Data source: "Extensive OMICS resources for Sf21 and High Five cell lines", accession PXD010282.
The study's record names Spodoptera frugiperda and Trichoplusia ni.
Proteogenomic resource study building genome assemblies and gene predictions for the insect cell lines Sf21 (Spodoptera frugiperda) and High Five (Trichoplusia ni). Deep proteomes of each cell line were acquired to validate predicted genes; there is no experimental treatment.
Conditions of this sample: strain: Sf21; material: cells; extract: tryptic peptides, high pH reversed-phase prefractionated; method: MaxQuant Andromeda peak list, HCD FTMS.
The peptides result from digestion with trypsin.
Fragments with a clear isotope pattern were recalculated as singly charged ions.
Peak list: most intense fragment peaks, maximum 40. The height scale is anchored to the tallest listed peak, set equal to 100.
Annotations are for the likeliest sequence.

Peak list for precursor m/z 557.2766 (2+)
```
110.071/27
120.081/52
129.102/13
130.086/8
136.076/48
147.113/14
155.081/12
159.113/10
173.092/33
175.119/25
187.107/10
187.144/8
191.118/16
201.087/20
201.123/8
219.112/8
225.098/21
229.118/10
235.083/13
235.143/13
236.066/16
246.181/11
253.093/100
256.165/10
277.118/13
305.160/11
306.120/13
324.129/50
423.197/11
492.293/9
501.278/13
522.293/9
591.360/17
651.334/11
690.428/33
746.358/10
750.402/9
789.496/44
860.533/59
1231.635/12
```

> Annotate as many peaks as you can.
* 147.113 = y1 +K
* 246.181 = y2 +V
* 522.293 = y4 +FE
* 651.334 = y5 +E
* 750.402 = y6 +V
* 201.087 = b2 +AE
* 129.102 = y1-H2O
* 130.086 = y1-NH3
* 173.092 = a2
* 120.081 = Imm-F
* 136.076 = Imm-Y

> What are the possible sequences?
{"AEYVEFEVK": "confident"}

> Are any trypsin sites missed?
Zero missed sites.

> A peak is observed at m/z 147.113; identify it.
m/z 147.113: y1, the last residue (K), charge 1+.

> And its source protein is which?
Serine/threonine-protein kinase TOR (SFRICE_000979, A0A2H1WT31, Spodoptera frugiperda), residues 126 to 134 (not unique: other genes encoding it, 2).

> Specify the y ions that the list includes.
y1, y2, y4, y5 and y6.